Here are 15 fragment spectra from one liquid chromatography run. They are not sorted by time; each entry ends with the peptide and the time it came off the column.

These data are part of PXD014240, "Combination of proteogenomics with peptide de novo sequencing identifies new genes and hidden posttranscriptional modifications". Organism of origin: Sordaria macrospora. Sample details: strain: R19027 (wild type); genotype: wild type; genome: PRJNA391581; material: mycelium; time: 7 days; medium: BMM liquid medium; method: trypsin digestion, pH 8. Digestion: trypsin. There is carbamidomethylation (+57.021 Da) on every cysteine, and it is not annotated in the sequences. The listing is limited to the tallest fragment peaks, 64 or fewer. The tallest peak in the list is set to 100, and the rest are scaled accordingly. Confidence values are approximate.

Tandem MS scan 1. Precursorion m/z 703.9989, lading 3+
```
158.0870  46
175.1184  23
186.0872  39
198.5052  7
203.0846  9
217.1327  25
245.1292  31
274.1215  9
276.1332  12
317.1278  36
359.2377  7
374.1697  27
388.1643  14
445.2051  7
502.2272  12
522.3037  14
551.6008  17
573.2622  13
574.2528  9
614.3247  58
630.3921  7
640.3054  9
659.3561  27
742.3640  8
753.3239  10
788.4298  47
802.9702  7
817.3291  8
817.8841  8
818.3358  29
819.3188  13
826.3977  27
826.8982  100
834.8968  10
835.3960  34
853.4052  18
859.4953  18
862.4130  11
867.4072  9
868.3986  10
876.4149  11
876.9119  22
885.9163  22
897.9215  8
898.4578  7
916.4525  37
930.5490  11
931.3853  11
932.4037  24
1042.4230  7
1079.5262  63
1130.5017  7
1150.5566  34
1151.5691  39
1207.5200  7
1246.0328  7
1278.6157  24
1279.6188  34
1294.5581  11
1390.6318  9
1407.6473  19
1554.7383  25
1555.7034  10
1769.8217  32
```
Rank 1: NAMAAPFEQAYQEHYALR
Certainty: 0.99
Matched peaks:
- 175.1184: y1
- 186.0872: b2
- 274.1215: int AMA
- 317.1278: b3
- 359.2377: y3
- 374.1697: int PFE
- 388.1643: b4
- 445.2051: int APFE
- 502.2272: int PFEQ
- 522.3037: y4
- 573.2622: int PFEQA
- 659.3561: y5
- 817.8841: y13-NH3(2+)
- 826.3977: y13(2+)
- 853.4052: y14-NH3(2+)
- 898.4578: y7-H2O
- 916.4525: y7
- 1079.5262: y8
- 1150.5566: y9
- 1151.5691: y9 iso1
- 1278.6157: y10
- 1279.6188: y10 iso1
- 1390.6318: y11-NH3
- 1407.6473: y11
- 1554.7383: y12
Eluted at 53.9 min

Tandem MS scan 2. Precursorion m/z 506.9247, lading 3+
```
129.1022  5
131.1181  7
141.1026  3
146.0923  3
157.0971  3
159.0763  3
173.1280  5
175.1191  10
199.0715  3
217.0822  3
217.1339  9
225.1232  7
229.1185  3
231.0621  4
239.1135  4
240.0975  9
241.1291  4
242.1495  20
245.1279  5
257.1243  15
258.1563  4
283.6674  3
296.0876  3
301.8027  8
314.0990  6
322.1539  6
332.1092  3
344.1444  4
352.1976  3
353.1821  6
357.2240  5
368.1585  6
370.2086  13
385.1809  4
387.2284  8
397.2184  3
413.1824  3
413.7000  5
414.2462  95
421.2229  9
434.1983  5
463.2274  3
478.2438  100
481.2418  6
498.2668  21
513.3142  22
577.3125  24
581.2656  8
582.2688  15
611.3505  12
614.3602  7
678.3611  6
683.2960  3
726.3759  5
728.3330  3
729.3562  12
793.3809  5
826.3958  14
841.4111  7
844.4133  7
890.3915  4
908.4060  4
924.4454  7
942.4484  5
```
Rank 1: LQQQIDDTVGVM[+15.9949]R
Certainty: 0.99
Matched peaks:
- 129.1022: int VG-CO
- 157.0971: int VG
- 175.1191: y1
- 199.0715: int DT-H2O
- 217.0822: int DT
- 225.1232: b2-NH3
- 229.1185: int ID
- 231.0621: int DD
- 242.1495: b2
- 257.1243: int QQ
- 258.1563: y2-CH4SO
- 314.0990: int DDT-H2O
- 322.1539: y2
- 332.1092: int DDT
- 344.1444: int IDD
- 352.1976: b3-H2O
- 353.1821: b3-NH3
- 357.2240: y3-CH4SO
- 370.2086: b3
- 385.1809: int QQQ
- 414.2462: y4-CH4SO
- 421.2229: y3
- 478.2438: y4
- 481.2418: b4-NH3
- 498.2668: b4
- 513.3142: y5-CH4SO
- 577.3125: y5
- 611.3505: b5
- 614.3602: y6-CH4SO
- 678.3611: y6
- 726.3759: b6
- 793.3809: y7
- 841.4111: b7
- 844.4133: y8-CH4SO
- 908.4060: y8
- 924.4454: b8-H2O
- 942.4484: b8
Eluted at 32.3 min

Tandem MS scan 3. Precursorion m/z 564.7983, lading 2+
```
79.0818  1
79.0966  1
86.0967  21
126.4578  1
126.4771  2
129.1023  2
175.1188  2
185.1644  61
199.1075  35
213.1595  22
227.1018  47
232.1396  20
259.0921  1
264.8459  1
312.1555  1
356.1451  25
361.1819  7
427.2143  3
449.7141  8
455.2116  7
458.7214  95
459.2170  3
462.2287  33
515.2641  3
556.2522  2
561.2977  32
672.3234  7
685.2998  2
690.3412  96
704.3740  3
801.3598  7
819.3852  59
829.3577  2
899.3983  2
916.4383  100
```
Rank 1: VLPEEVTEGR
Certainty: 0.99
Matched peaks:
- 86.0967: imm L/I
- 175.1188: y1
- 185.1644: a2
- 199.1075: int PE-CO
- 213.1595: b2
- 227.1018: int PE
- 232.1396: y2
- 259.0921: int EE
- 356.1451: int PEE
- 361.1819: y3
- 449.7141: y8-H2O(2+)
- 455.2116: int PEEV
- 458.7214: y8(2+)
- 462.2287: y4
- 515.2641: y9(2+)
- 561.2977: y5
- 672.3234: y6-H2O
- 685.2998: int PEEVTE
- 690.3412: y6
- 819.3852: y7
- 916.4383: y8
Eluted at 27.6 min

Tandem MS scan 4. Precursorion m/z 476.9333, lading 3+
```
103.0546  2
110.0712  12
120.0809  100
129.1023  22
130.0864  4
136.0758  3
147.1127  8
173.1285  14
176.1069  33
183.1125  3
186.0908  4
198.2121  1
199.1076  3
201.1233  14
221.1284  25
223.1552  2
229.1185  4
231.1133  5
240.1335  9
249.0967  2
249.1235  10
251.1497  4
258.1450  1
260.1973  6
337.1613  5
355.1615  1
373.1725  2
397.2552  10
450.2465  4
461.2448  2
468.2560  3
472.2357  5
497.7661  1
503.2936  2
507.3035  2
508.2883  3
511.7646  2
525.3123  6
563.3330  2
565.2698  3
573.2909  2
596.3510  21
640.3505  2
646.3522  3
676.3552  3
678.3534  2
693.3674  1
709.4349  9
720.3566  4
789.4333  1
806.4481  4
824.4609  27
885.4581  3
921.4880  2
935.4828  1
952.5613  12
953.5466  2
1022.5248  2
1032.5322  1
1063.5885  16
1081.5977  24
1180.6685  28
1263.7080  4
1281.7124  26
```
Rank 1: FTVEKDIAQHIK
Certainty: 0.99
Matched peaks:
- 110.0712: imm H
- 120.0809: imm F
- 129.1023: y1-H2O
- 130.0864: y1-NH3
- 147.1127: y1
- 173.1285: int TV-CO
- 183.1125: int TV-H2O
- 201.1233: int TV
- 221.1284: a2
- 223.1552: int HI-CO
- 229.1185: int VE
- 231.1133: b2-H2O
- 240.1335: int EK-H2O
- 249.1235: b2
- 251.1497: int HI
- 258.1450: int EK
- 260.1973: y2
- 337.1613: int AQH
- 355.1615: int EKD-H2O
- 373.1725: int EKD
- 397.2552: y3
- 450.2465: int IAQH
- 507.3035: y4-H2O
- 508.2883: y4-NH3
- 525.3123: y4
- 596.3510: y5
- 709.4349: y6
- 720.3566: b6
- 806.4481: y7-H2O
- 824.4609: y7
- 952.5613: y8
- 1032.5322: b9
- 1063.5885: y9-H2O
- 1081.5977: y9
- 1180.6685: y10
- 1263.7080: y11-H2O
- 1281.7124: y11
Eluted at 28.8 min

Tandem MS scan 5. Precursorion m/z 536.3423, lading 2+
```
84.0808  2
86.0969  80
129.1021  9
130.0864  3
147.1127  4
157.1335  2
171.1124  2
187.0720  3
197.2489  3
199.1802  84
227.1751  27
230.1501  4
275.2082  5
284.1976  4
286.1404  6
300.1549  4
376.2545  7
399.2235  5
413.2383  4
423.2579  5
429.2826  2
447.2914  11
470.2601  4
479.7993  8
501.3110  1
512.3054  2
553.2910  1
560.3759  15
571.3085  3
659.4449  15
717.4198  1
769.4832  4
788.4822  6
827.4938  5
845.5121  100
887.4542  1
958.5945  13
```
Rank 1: LLGEVLATKK
Certainty: 0.99
Matched peaks:
- 84.0808: imm K-NH3
- 86.0969: imm L/I
- 129.1021: y1-H2O
- 130.0864: y1-NH3
- 147.1127: y1
- 171.1124: int LG
- 187.0720: int GE
- 199.1802: a2
- 227.1751: b2
- 230.1501: int TK
- 275.2082: y2
- 284.1976: b3
- 286.1404: int GEV
- 300.1549: int LGE
- 376.2545: y3
- 399.2235: int LGEV
- 413.2383: b4
- 423.2579: y8(2+)
- 429.2826: y4-H2O
- 447.2914: y4
- 479.7993: y9(2+)
- 512.3054: b5
- 560.3759: y5
- 659.4449: y6
- 788.4822: y7
- 827.4938: y8-H2O
- 845.5121: y8
- 958.5945: y9
Eluted at 27.9 min

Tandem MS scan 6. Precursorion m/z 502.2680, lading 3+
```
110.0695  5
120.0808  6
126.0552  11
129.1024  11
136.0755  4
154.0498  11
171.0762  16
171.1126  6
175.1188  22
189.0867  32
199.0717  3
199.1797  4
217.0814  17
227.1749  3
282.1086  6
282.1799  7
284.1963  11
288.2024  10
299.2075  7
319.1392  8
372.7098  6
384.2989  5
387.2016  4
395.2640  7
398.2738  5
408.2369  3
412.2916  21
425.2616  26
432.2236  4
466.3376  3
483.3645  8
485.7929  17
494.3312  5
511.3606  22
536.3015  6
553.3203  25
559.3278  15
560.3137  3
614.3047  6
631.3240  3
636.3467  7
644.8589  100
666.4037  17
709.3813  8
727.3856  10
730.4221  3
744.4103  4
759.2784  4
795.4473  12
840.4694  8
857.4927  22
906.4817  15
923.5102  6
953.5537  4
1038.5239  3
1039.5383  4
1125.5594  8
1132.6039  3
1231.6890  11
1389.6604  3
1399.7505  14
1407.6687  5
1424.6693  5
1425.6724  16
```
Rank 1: SEGNFLILENGRR
Certainty: 0.99
Matched peaks:
- 120.0808: imm F
- 175.1188: y1
- 189.0867: a2
- 199.0717: b2-H2O
- 199.1797: int LI-CO
- 217.0814: b2
- 227.1749: int LI
- 319.1392: int GNF
- 372.7098: y6(2+)
- 432.2236: int GNFL
- 485.7929: y8(2+)
- 559.3278: y9(2+)
- 614.3047: y5-NH3
- 631.3240: y5
- 636.3467: y11-NH3(2+)
- 644.8589: y11(2+)
- 709.3813: y12(2+)
- 727.3856: y6-NH3
- 744.4103: y6
- 840.4694: y7-NH3
- 857.4927: y7
- 953.5537: y8-NH3
- 1231.6890: y10
- 1399.7505: y12-H2O
Eluted at 39.7 min

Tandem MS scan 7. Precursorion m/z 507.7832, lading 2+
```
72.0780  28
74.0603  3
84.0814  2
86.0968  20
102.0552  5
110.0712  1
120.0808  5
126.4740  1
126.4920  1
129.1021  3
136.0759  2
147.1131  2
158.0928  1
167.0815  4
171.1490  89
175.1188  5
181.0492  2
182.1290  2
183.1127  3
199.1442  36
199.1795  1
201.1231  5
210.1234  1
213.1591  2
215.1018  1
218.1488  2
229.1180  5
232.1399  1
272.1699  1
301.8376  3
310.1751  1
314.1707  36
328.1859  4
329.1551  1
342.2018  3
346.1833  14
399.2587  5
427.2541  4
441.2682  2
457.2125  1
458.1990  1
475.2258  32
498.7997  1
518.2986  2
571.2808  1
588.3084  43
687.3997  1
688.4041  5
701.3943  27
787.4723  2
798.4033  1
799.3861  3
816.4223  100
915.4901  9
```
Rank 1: VVDLIENGR
Certainty: 0.99
Matched peaks:
- 86.0968: imm L/I
- 102.0552: imm E
- 158.0928: y1-NH3
- 171.1490: a2
- 175.1188: y1
- 199.1442: b2
- 201.1231: int DL-CO
- 215.1018: int VD
- 229.1180: int DL
- 232.1399: y2
- 314.1707: b3
- 328.1859: int VDL
- 329.1551: y3-NH3
- 342.2018: int DLI
- 346.1833: y3
- 399.2587: a4
- 427.2541: b4
- 441.2682: int VDLI
- 457.2125: y4-H2O
- 458.1990: y4-NH3
- 475.2258: y4
- 571.2808: y5-NH3
- 588.3084: y5
- 701.3943: y6
- 798.4033: y7-H2O
- 816.4223: y7
- 915.4901: y8
Eluted at 31.4 min

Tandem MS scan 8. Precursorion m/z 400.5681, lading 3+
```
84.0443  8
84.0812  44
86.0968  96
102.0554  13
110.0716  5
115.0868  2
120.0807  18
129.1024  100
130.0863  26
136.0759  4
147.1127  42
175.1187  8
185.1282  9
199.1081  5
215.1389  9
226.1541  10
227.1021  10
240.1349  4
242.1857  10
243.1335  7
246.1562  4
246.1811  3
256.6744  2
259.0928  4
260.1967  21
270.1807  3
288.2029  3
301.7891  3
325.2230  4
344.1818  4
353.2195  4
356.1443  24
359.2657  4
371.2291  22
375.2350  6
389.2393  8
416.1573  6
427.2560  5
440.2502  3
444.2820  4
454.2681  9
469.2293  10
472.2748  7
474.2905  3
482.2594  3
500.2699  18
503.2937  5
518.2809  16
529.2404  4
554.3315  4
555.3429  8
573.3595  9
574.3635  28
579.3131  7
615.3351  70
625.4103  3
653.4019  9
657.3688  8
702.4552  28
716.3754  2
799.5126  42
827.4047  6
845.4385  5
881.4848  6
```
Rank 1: IKIETPEELK
Certainty: 0.99
Matched peaks:
- 84.0443: imm E-H2O
- 84.0812: imm K-NH3
- 86.0968: imm L/I
- 102.0554: imm E
- 129.1024: y1-H2O
- 130.0863: y1-NH3
- 147.1127: y1
- 242.1857: b2
- 260.1967: y2
- 344.1818: int IET
- 356.1443: int PEE
- 371.2291: y3-H2O
- 389.2393: y3
- 469.2293: int PEEL
- 472.2748: int KIET
- 500.2699: y4-H2O
- 518.2809: y4
- 615.3351: y5
- 716.3754: y6
Eluted at 32.4 min

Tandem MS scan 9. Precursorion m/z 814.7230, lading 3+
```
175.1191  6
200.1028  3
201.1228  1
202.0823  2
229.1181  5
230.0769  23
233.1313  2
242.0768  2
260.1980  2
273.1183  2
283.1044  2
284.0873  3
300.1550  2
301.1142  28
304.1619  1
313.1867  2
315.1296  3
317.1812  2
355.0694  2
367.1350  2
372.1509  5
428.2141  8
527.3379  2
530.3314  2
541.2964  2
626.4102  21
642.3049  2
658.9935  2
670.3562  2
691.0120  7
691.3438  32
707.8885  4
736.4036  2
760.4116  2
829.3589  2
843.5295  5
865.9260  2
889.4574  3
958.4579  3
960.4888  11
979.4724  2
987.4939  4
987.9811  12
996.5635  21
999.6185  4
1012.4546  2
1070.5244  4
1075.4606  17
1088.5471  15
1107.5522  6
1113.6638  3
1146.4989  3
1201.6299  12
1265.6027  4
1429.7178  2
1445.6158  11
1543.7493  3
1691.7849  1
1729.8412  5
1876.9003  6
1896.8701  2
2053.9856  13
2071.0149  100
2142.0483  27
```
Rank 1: NDAAPPFWNGFGGDAPSDVPVRR
Certainty: 0.99
Matched peaks:
- 175.1191: y1
- 202.0823: a2
- 230.0769: b2
- 273.1183: a3
- 283.1044: b3-H2O
- 284.0873: b3-NH3
- 301.1142: b3
- 372.1509: b4
- 527.3379: y4
- 626.4102: y5
- 642.3049: int PPFWN
- 996.5635: y9
- 1429.7178: y14
- 1543.7493: y15
- 1729.8412: y16
- 1876.9003: y17
- 2053.9856: y19-NH3
- 2071.0149: y19
- 2142.0483: y20
Probably co-isolated: IDAQIQAEEEEILK (2+, m/z 814.92): b2 229.1181, y2 260.1980, b3 300.1550, b4 428.2141, b5 541.2964, y6 760.4116, y7 889.4574, y8 960.4888, y9 1088.5471, y10 1201.6299
Eluted at 65.5 min

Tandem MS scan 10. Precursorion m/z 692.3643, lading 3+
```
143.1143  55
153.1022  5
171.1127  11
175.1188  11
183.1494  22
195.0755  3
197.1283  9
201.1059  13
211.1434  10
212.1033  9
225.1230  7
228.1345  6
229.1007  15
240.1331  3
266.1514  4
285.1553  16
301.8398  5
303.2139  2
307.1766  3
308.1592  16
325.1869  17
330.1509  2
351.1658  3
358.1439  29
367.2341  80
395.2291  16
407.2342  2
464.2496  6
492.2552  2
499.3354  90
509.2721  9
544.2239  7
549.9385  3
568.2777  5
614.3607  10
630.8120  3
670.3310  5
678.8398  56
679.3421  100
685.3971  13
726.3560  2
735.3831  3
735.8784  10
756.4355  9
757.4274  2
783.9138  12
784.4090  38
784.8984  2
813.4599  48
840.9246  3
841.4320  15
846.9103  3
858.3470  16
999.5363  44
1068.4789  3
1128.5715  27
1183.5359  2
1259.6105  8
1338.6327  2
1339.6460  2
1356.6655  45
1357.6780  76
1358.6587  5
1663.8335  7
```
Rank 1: [-17.0265]-QIGINPLPMEWGAADPVKR
Certainty: 0.99
Matched peaks:
- 171.1127: int IG
- 175.1188: y1
- 183.1494: int PL-CO
- 197.1283: a2
- 201.1059: int PM-CO
- 211.1434: int PL
- 212.1033: int NP
- 225.1230: b2
- 228.1345: int IN
- 229.1007: int PM
- 285.1553: int GIN
- 303.2139: y2
- 325.1869: int INP
- 358.1439: int PME
- 367.2341: a4
- 395.2291: b4
- 407.2342: y8(2+)
- 499.3354: y4
- 509.2721: b5
- 544.2239: int PMEW
- 568.2777: int PLPME
- 614.3607: y5
- 670.3310: y12-NH3(2+)
- 678.8398: y12(2+)
- 685.3971: y6
- 735.3831: y13(2+)
- 756.4355: y7
- 783.9138: y14(2+)
- 813.4599: y8
- 840.9246: y15(2+)
- 999.5363: y9
- 1128.5715: y10
- 1259.6105: y11
- 1339.6460: y12-NH3
- 1356.6655: y12
- 1663.8335: y15-NH3
Eluted at 90.3 min

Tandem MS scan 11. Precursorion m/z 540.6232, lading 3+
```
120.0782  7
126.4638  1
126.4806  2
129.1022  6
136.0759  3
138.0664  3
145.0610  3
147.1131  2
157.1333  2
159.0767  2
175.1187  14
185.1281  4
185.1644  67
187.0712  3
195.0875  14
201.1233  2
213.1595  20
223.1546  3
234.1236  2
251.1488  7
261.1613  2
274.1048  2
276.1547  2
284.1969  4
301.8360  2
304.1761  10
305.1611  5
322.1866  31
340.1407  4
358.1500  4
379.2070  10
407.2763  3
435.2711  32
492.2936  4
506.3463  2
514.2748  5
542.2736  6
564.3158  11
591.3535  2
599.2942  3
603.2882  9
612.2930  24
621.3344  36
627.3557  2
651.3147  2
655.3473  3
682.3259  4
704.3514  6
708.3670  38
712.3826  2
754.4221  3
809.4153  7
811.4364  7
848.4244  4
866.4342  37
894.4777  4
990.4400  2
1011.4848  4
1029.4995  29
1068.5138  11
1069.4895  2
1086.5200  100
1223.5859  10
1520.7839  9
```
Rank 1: VLALHGYGTSGEIFR
Certainty: 0.99
Matched peaks:
- 120.0782: imm F
- 136.0759: imm Y
- 145.0610: int SG
- 157.1333: int LA-CO
- 159.0767: int GT
- 175.1187: y1
- 185.1281: int LA
- 185.1644: a2
- 187.0712: int GE
- 195.0875: int HG
- 213.1595: b2
- 223.1546: int LH-CO
- 251.1488: int LH
- 261.1613: int IF
- 274.1048: int SGE
- 284.1969: b3
- 304.1761: y2-H2O
- 305.1611: y2-NH3
- 322.1866: y2
- 358.1500: int HGY
- 379.2070: int ALHG
- 435.2711: y3
- 564.3158: y4
- 603.2882: y11-H2O(2+)
- 612.2930: y11(2+)
- 621.3344: y5
- 704.3514: y13(2+)
- 708.3670: y6
- 754.4221: b7
- 809.4153: y7
- 848.4244: y8-H2O
- 866.4342: y8
- 894.4777: b9-H2O
- 1011.4848: y9-H2O
- 1029.4995: y9
- 1068.5138: y10-H2O
- 1069.4895: y10-NH3
- 1086.5200: y10
- 1223.5859: y11
- 1520.7839: y14
Eluted at 48.8 min

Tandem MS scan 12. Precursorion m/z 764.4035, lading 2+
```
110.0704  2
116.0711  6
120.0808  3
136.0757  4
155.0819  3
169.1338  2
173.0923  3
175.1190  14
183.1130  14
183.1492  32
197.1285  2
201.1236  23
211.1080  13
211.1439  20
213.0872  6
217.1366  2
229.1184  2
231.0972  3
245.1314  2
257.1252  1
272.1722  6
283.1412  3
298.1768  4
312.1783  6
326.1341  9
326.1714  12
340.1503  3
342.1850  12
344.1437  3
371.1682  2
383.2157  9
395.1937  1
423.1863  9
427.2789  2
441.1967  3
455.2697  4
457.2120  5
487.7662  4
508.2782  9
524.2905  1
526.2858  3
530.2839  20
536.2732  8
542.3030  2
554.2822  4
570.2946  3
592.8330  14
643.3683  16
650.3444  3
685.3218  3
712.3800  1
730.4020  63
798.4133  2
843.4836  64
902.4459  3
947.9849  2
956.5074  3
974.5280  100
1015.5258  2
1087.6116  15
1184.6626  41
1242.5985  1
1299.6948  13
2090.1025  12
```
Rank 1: EVDPIMLSIFAHR
Certainty: 0.99
Matched peaks:
- 110.0704: imm H
- 120.0808: imm F
- 175.1190: y1
- 183.1492: int PI-CO
- 201.1236: a2
- 211.1080: b2-H2O
- 211.1439: int PI
- 213.0872: int DP
- 217.1366: int IM-CO
- 229.1184: b2
- 245.1314: int IM
- 312.1783: y2
- 326.1341: b3-H2O
- 326.1714: int DPI
- 342.1850: int PIM
- 344.1437: b3
- 383.2157: y3
- 423.1863: b4-H2O
- 441.1967: b4
- 455.2697: int PIML
- 457.2120: int DPIM
- 487.7662: y8(2+)
- 526.2858: a5
- 530.2839: y4
- 536.2732: b5-H2O
- 542.3030: int PIMLS
- 554.2822: b5
- 592.8330: y10(2+)
- 643.3683: y5
- 650.3444: y11(2+)
- 685.3218: b6
- 730.4020: y6
- 798.4133: b7
- 843.4836: y7
- 956.5074: y8-H2O
- 974.5280: y8
- 1087.6116: y9
- 1184.6626: y10
- 1299.6948: y11
Eluted at 76.9 min

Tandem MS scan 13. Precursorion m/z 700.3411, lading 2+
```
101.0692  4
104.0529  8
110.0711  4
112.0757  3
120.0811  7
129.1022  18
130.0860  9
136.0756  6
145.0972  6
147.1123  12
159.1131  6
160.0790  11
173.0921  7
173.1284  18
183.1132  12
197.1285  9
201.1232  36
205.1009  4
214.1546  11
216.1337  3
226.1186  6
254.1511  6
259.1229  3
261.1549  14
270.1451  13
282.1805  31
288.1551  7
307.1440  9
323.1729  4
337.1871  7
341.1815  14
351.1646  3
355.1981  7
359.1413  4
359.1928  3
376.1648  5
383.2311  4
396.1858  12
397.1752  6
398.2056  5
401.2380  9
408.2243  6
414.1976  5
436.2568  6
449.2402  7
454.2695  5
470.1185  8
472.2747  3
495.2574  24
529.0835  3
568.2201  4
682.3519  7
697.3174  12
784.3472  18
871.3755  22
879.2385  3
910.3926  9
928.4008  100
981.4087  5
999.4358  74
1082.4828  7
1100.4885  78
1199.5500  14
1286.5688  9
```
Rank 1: LSVTAGSSSDSFNK
Certainty: 0.99
Matched peaks:
- 120.0811: imm F
- 129.1022: y1-H2O
- 130.0860: y1-NH3
- 145.0972: int TA-CO
- 147.1123: y1
- 173.0921: int TA
- 173.1284: a2
- 183.1132: b2-H2O
- 201.1232: b2
- 261.1549: y2
- 270.1451: int SVT-H2O
- 282.1805: b3-H2O
- 288.1551: int SVT
- 359.1928: int SVTA
- 383.2311: b4-H2O
- 401.2380: b4
- 408.2243: y3
- 454.2695: b5-H2O
- 472.2747: b5
- 495.2574: y4
- 697.3174: y6
- 784.3472: y7
- 871.3755: y8
- 910.3926: y9-H2O
- 928.4008: y9
- 999.4358: y10
- 1082.4828: y11-H2O
- 1100.4885: y11
- 1199.5500: y12
- 1286.5688: y13
Eluted at 27.0 min

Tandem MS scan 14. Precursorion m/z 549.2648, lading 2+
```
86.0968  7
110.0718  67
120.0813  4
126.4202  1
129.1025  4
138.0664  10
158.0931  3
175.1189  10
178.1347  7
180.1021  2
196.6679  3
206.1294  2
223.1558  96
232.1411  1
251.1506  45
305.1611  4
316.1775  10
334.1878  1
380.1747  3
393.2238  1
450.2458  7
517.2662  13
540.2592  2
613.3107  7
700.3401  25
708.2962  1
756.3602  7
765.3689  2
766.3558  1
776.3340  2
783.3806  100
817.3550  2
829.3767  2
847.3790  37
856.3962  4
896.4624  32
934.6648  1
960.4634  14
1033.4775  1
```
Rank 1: HIM[+15.9949]SYGAFR
Certainty: 0.99
Matched peaks:
- 86.0968: imm L/I
- 110.0718: imm H
- 120.0813: imm F
- 158.0931: y1-NH3
- 175.1189: y1
- 223.1558: a2
- 251.1506: b2
- 305.1611: y2-NH3
- 334.1878: b3-CH4SO
- 380.1747: b3-H2O
- 393.2238: y3
- 450.2458: y4
- 517.2662: prec-CH4SO(2+)
- 540.2592: prec-H2O(2+)
- 613.3107: y5
- 700.3401: y6
- 776.3340: b7
- 783.3806: y7-CH4SO
- 847.3790: y7
- 896.4624: y8-CH4SO
- 960.4634: y8
Eluted at 16.1 min

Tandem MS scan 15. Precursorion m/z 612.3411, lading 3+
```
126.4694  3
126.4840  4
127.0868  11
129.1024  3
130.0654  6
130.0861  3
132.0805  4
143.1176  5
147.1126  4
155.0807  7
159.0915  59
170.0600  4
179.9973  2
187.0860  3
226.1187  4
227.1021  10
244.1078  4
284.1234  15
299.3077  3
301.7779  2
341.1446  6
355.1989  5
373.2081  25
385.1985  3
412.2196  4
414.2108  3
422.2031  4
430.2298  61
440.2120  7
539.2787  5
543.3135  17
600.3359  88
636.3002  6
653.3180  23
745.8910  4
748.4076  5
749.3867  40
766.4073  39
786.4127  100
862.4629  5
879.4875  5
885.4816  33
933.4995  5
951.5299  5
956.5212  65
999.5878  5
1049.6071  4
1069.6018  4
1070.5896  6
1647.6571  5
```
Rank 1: GPADVVNLLAVWGLGPEK
Certainty: 0.99
Matched peaks:
- 127.0868: a2
- 129.1024: y1-H2O
- 130.0861: y1-NH3
- 147.1126: y1
- 155.0807: b2
- 159.0915: imm W
- 226.1187: b3
- 227.1021: int PE
- 244.1078: int WG
- 284.1234: int PAD
- 341.1446: b4
- 355.1989: y3-H2O
- 373.2081: y3
- 385.1985: y7-NH3(2+)
- 412.2196: y4-H2O
- 414.2108: int AVWG
- 422.2031: b5-H2O
- 430.2298: y4
- 440.2120: b5
- 539.2787: b6
- 543.3135: y5
- 600.3359: y6
- 636.3002: b7-NH3
- 653.3180: b7
- 748.4076: b8-H2O
- 749.3867: b8-NH3
- 766.4073: b8
- 786.4127: y7
- 862.4629: b9-NH3
- 879.4875: b9
- 885.4816: y8
- 933.4995: b10-NH3
- 956.5212: y9
- 1049.6071: b11
- 1069.6018: y10
Eluted at 110.6 min